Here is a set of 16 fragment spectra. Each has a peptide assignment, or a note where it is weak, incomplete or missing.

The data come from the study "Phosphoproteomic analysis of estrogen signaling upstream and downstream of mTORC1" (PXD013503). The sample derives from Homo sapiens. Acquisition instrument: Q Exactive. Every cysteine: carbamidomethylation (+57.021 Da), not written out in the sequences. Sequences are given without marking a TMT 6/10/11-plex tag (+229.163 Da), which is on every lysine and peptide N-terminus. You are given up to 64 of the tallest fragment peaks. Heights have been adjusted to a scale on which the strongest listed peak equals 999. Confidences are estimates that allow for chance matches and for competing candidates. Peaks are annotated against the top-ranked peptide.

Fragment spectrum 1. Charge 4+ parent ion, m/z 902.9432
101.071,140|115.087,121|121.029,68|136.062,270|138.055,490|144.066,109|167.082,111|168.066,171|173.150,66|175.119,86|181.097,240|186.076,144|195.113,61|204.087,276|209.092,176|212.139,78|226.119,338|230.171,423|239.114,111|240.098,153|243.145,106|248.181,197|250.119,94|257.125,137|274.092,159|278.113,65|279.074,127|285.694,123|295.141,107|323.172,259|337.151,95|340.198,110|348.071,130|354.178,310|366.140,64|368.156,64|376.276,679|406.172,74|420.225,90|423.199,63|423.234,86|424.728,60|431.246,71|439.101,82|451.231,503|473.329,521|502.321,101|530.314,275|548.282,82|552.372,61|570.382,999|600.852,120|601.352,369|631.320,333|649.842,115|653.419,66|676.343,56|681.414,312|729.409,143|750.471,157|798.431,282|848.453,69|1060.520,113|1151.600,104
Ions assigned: no assignments
Top candidate: none found

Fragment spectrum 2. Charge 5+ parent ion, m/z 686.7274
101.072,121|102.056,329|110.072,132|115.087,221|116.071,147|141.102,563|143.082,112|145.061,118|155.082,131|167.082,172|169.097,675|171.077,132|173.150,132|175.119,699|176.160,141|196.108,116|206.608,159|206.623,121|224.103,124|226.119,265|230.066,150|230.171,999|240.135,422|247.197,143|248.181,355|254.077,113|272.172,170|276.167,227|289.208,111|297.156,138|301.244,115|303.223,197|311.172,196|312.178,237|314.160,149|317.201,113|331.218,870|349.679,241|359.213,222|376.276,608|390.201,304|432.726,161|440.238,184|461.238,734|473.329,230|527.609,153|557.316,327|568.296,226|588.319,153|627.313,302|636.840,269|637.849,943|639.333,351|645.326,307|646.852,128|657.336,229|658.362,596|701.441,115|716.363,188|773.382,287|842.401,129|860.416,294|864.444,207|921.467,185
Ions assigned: no assignments
Top candidate: no reliable match

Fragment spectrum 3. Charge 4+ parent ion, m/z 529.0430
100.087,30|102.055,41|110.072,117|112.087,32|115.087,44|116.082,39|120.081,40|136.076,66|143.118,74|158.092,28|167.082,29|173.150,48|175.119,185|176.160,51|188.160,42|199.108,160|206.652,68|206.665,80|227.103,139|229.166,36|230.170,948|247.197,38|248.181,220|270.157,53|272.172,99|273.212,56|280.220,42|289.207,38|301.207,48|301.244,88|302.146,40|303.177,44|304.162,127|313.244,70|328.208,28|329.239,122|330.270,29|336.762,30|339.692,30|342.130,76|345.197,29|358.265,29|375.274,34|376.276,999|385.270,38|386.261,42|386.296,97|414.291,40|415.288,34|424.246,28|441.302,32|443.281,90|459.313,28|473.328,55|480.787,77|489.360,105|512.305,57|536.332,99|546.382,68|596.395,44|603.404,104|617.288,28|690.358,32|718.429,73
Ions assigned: 376.276 [y1 +K] | 489.360 [y2 +L] | 546.382 [y3 +G] | 603.404 [y4 +G] | 718.429 [y5 +D] | 329.239 [b1 +V] | 443.281 [b2 +N] | 358.265 [y1-H2O] | 512.305 [b3-H3PO4] | 536.332 [b6-H3PO4^2+] | 301.244 [a1] | 415.288 [a2] | 342.130 [int. PED] | 102.055 [imm E] | 230.170 [whole tag]
Top candidate: VNS[Phospho]TTKPEDGGLK (moderate) or VNSTT[Phospho]KPEDGGLK (very weak) or VNST[Phospho]TKPEDGGLK (very weak)
Localization is not certain.
Protein match: DDB1- and CUL4-associated factor 1 (DCAF1, Q9Y4B6); Organism: Homo sapiens

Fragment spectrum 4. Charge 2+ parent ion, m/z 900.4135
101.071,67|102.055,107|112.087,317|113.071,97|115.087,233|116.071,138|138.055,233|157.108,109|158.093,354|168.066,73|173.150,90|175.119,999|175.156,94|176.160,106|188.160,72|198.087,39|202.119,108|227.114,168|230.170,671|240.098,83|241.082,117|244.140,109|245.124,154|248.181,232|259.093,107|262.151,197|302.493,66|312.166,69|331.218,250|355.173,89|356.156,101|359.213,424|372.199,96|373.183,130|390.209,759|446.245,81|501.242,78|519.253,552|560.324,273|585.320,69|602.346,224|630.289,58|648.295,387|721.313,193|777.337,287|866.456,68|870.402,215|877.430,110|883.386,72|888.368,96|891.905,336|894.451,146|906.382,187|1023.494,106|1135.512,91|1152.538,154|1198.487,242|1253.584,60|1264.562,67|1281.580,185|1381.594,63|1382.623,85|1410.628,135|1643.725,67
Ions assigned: 175.119 [y1 +R] | 262.151 [y2 +S] | 390.209 [y3 +Q] | 519.253 [y4 +E] | 648.295 [y5 +E] | 777.337 [y6 +E] | 906.382 [y7 +E] | 1198.487 [y9 +YE] | 721.313 [y11^2+ +SR] | 359.213 [b1 +E] | 446.245 [b2 +S] | 602.346 [b3 +R] | 894.451 [b5 +YE] | 1023.494 [b6 +E] | 1152.538 [b7 +E] | 1281.580 [b8 +E] | 1410.628 [b9 +E] | 157.108 [y1-H2O] | 158.093 [y1-NH3] | 244.140 [y2-H2O] | 245.124 [y2-NH3] | 372.199 [y3-H2O] | 373.183 [y3-NH3] | 501.242 [y4-H2O] | 630.289 [y5-H2O] | 888.368 [y7-H2O] | 585.320 [b3-NH3] | 877.430 [b5-NH3] | 1135.512 [b7-NH3] | 1264.562 [b8-NH3] | 331.218 [a1] | 866.456 [a5] | 1253.584 [a8] | 1382.623 [a9] | 891.905 [parent-NH3^2+] | 241.082 [int. EE-H2O] | 259.093 [int. EE] | 101.071 [imm Q] | 102.055 [imm E] | 112.087 [imm R-NH3] | 230.170 [whole tag]
Top candidate: ESRYEEEEEQSR (very strong)
Cleavages seen: 10 of 11; Protein match: FACT complex subunit SPT16 (SUPT16H, Q9Y5B9); Organism: Homo sapiens

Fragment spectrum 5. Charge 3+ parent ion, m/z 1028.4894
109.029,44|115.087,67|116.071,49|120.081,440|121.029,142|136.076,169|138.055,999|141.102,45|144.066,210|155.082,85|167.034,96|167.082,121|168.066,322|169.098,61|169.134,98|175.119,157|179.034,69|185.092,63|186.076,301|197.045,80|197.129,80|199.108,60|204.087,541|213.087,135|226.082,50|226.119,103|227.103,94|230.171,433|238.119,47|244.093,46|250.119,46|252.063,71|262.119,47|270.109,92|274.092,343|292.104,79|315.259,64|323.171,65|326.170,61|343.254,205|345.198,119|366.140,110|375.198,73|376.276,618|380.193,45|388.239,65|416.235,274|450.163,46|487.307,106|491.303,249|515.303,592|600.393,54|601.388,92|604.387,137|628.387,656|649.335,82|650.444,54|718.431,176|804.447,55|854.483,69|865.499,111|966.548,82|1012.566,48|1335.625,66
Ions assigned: 376.276 [y1 +K] | 491.303 [y2 +D] | 604.387 [y3 +L] | 718.431 [y4 +N] | 865.499 [y5 +F] | 1012.566 [y6 +F] | 345.198 [b1 +D] | 416.235 [b2 +A] | 515.303 [b3 +V] | 628.387 [b4 +L] | 854.483 [b6 +PE] | 388.239 [a2] | 487.307 [a3] | 600.393 [a4] | 270.109 [int. PGD] | 375.198 [int. FNL] | 120.081 [imm F] | 230.171 [whole tag] | 601.388 [a4 M+1]
Top candidate: DAVLPEQS[Phospho]PGDFDFNEFFNLDK with an M+1 precursor (very strong)
Cleavages seen: 11 of 21; Protein match: Eukaryotic translation initiation factor 4E transporter (EIF4ENIF1, Q9NRA8); Organism: Homo sapiens

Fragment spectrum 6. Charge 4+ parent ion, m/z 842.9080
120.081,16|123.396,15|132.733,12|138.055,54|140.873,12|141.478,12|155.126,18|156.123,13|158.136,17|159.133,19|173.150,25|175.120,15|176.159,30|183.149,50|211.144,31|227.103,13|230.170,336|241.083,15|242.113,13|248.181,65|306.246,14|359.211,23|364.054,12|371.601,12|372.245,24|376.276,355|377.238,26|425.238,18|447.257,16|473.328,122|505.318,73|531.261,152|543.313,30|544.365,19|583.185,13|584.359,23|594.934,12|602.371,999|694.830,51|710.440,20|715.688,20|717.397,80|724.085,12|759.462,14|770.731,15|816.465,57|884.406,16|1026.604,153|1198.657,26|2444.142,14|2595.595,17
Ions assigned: no assignments
Top candidate: unidentified

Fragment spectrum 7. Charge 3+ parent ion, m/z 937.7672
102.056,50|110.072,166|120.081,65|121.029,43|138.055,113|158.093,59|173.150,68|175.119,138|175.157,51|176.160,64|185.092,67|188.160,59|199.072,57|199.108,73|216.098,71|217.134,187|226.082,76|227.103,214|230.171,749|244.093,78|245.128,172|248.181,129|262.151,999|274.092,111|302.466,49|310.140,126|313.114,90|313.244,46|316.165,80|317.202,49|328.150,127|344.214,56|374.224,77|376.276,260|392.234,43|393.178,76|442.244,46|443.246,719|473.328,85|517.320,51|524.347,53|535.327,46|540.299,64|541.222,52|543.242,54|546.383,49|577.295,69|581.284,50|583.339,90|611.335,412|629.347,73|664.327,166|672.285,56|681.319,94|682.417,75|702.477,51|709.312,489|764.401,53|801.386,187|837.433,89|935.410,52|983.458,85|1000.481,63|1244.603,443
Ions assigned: no assignments
Top candidate: unidentified

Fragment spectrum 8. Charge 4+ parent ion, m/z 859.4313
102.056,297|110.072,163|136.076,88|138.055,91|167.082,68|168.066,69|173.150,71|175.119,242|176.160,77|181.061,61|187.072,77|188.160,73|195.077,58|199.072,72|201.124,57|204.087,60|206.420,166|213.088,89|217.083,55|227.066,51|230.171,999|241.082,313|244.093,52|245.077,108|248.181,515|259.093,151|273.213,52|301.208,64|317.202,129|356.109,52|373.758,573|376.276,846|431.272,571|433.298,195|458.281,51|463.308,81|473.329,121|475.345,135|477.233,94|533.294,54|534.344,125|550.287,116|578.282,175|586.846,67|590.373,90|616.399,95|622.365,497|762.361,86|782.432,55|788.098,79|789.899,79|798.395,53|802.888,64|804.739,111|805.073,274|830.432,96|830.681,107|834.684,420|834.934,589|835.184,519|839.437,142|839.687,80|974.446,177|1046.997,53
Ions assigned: no assignments
Top candidate: no reliable match

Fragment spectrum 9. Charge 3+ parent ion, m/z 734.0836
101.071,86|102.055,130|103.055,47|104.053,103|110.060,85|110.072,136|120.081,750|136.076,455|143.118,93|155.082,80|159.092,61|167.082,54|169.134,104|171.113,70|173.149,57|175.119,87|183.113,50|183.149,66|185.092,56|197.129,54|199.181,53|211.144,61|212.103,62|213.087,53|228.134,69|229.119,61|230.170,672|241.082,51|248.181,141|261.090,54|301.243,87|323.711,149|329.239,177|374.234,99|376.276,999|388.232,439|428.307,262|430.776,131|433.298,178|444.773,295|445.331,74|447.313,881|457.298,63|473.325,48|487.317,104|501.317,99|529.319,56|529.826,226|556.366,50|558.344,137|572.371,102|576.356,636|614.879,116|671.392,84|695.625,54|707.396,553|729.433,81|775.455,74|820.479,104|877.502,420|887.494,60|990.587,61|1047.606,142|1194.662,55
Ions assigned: 376.276 [y1 +K] | 447.313 [y2 +A] | 576.356 [y3 +E] | 1047.606 [b5] | 558.344 [y3-H2O] | 101.071 [imm Q] | 102.055 [imm E] | 136.076 [imm Y] | 230.170 [whole tag]
Top candidate: ACKTQYLTEAEAK (strong)
Cleavages seen: 4 of 12

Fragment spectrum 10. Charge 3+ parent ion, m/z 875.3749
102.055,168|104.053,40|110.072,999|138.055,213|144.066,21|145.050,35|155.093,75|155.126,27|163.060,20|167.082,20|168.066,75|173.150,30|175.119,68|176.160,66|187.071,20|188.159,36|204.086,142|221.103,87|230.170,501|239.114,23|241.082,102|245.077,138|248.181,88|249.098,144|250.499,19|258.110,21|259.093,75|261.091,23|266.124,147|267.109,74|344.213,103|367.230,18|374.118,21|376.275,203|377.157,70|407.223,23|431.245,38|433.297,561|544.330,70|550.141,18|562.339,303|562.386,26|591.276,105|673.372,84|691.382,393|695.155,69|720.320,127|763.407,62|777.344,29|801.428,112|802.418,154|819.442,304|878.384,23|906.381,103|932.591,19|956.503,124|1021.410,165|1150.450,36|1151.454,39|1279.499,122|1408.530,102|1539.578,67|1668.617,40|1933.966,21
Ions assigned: 376.275 [y1 +K] | 433.297 [y2 +G] | 562.339 [y3 +E] | 691.382 [y4 +E] | 819.442 [y5 +Q] | 956.503 [y6 +H] | 344.213 [b1 +N] | 431.245 [b2 +S] | 591.276 [b3 +C] | 720.320 [b4 +E] | 777.344 [b5 +G] | 906.381 [b6 +E] | 1021.410 [b7 +D] | 1150.450 [b8 +E] | 1279.499 [b9 +E] | 1408.530 [b10 +E] | 1539.578 [b11 +M] | 1668.617 [b12 +E] | 544.330 [y3-H2O] | 673.372 [y4-H2O] | 801.428 [y5-H2O] | 802.418 [y5-NH3] | 878.384 [a6] | 187.071 [int. EG] | 239.114 [int. EH-CO] | 241.082 [int. EE-H2O] | 245.077 [int. ED] | 249.098 [int. EH-H2O] | 258.110 [int. QE] | 259.093 [int. EE] | 261.091 [int. EM] | 266.124 [int. HQ] | 267.109 [int. EH] | 374.118 [int. EDE] | 102.055 [imm E] | 104.053 [imm M] | 110.072 [imm H] | 230.170 [whole tag] | 1151.454 [b8 M+1]
Top candidate: NSCEGEDEEEMEHQEEGK (very strong)
Cleavages seen: 17 of 17; Protein match: Ubiquitin carboxyl-terminal hydrolase 4 (USP4, Q13107); Organism: Homo sapiens

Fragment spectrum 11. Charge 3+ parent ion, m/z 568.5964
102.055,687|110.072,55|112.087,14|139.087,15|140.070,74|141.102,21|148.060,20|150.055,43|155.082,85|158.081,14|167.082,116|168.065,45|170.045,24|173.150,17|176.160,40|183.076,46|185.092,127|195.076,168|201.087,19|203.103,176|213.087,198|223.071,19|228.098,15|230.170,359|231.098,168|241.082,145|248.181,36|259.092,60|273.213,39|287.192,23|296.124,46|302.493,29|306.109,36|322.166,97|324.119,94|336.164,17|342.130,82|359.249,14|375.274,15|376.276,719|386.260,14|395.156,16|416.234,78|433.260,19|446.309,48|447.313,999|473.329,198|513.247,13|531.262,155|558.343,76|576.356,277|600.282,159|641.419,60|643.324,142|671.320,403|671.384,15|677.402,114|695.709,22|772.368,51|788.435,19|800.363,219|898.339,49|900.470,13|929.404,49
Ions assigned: 376.276 [y1 +K] | 447.313 [y2 +A] | 576.356 [y3 +E] | 677.402 [y4 +T] | 287.192 [b1 +G] | 416.234 [b2 +E] | 531.262 [b3 +D] | 898.339 [b6 +S[Phospho]AE] | 359.249 [y1-NH3] | 558.343 [y3-H2O] | 788.435 [y5-H2O] | 513.247 [b3-H2O] | 600.282 [b4-H3PO4] | 671.320 [b5-H3PO4] | 800.363 [b6-H3PO4] | 929.404 [b7-H3PO4] | 183.076 [int. AE-H2O] | 201.087 [int. AE] | 203.103 [int. ET-CO] | 213.087 [int. ET-H2O] | 231.098 [int. ET] | 241.082 [int. EE-H2O] | 259.092 [int. EE] | 102.055 [imm E] | 230.170 [whole tag]
Top candidate: GEDS[Phospho]AEETEAK (very strong)
Cleavages seen: 8 of 10; Protein match: Interleukin enhancer-binding factor 3 (ILF3, Q12906); Organism: Homo sapiens

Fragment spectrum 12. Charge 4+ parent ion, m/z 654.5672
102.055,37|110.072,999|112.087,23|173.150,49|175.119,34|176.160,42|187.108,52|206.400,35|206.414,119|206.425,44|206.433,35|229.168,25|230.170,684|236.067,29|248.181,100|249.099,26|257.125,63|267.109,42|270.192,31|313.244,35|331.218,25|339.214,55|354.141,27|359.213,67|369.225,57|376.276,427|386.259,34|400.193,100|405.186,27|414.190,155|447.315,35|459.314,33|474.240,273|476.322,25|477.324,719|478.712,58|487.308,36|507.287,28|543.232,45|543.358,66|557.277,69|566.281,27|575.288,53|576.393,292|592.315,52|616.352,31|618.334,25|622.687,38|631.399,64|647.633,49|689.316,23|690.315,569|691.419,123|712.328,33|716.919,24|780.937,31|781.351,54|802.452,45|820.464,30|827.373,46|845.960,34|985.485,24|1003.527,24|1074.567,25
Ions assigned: no assignments
Top candidate: no peptide assigned

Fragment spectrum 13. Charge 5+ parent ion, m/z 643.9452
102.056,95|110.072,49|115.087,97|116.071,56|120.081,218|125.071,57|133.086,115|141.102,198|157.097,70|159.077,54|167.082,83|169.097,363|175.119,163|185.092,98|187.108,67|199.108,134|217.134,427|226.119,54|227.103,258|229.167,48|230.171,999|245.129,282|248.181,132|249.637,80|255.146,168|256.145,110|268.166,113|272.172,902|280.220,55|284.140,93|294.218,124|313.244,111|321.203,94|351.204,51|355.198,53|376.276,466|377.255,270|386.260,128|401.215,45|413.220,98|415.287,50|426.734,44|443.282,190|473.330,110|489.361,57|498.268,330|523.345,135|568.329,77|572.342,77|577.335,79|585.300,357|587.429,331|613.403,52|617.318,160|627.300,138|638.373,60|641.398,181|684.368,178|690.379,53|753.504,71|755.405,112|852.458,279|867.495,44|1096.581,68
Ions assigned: no assignments
Top candidate: no reliable match

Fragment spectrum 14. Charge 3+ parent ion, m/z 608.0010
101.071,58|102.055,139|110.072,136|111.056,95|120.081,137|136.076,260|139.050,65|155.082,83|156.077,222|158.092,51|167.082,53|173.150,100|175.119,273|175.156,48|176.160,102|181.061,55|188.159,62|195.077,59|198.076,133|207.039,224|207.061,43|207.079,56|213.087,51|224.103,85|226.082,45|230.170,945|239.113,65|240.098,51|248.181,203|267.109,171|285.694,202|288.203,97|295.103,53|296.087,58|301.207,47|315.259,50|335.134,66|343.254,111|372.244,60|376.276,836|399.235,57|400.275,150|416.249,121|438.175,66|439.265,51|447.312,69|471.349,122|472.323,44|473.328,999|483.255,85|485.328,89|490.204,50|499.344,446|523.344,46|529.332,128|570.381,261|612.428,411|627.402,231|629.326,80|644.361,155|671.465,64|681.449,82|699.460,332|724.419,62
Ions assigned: 376.276 [y1 +K] | 473.328 [y2 +P] | 570.381 [y3 +P] | 285.694 [y3^2+] | 627.402 [y4 +G] | 343.254 [b1 +L] | 400.275 [b2 +G] | 499.344 [b3 +V] | 612.428 [b4 +L] | 699.460 [b5 +S] | 724.419 [y5-NH3] | 681.449 [b5-H2O] | 315.259 [a1] | 471.349 [a3] | 671.465 [a5] | 155.082 [int. GP] | 101.071 [imm Q] | 230.170 [whole tag]
Top candidate: LGVLSSS[Phospho]QNGPPK (weak) or LGVLSS[Phospho]SQNGPPK (very weak)
Localization is not certain.
Protein match: Polyhomeotic-like protein 3 (PHC3, Q8NDX5); Organism: Homo sapiens

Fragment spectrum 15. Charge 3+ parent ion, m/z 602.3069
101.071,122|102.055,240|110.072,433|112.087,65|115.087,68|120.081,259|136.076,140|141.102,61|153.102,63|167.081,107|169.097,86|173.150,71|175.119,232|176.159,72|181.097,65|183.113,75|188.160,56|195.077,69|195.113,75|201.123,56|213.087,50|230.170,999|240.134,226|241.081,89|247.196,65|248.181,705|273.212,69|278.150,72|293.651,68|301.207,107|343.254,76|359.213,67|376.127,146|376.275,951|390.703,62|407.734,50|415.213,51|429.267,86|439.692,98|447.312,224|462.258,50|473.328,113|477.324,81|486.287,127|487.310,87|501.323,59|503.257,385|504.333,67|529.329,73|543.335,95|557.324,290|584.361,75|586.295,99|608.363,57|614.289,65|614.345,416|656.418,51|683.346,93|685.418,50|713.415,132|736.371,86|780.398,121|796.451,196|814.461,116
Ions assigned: 175.119 [y1 +R] | 503.257 [y5] | 439.692 [y8^2+ +PPT[Phospho]] | 301.207 [b1 +A] | 429.267 [b2 +Q] | 486.287 [b3 +G] | 557.324 [b4 +A] | 614.345 [b5 +G] | 713.415 [b6 +V] | 814.461 [b7 +T] | 586.295 [y6-H3PO4] | 293.651 [y6-H3PO4^2+] | 683.346 [y7-H3PO4] | 780.398 [y8-H3PO4] | 390.703 [y8-H3PO4^2+] | 796.451 [b7-H2O] | 273.212 [a1] | 529.329 [a4] | 685.418 [a6] | 376.127 [int. PPT[Phospho]] | 101.071 [imm Q] | 112.087 [imm R-NH3] | 230.170 [whole tag]
Top candidate: AQGAGVTLPPT[Phospho]PSGSR (very strong)
Cleavages seen: 10 of 15; Protein match: Pyridoxal-dependent decarboxylase domain-containing protein 1 (PDXDC1, Q6P996); Organism: Homo sapiens

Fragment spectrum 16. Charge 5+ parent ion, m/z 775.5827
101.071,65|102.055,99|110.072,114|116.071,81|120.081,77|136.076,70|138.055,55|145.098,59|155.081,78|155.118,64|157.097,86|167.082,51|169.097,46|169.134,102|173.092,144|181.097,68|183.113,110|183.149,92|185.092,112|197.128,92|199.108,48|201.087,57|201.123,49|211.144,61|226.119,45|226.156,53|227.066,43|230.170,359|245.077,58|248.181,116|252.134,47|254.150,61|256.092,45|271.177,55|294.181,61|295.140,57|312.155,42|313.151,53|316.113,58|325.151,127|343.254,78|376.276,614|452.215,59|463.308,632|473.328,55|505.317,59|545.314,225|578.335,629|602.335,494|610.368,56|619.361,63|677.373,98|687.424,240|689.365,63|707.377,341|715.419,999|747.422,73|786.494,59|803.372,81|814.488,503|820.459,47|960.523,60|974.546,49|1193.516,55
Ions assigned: no assignments
Top candidate: unassigned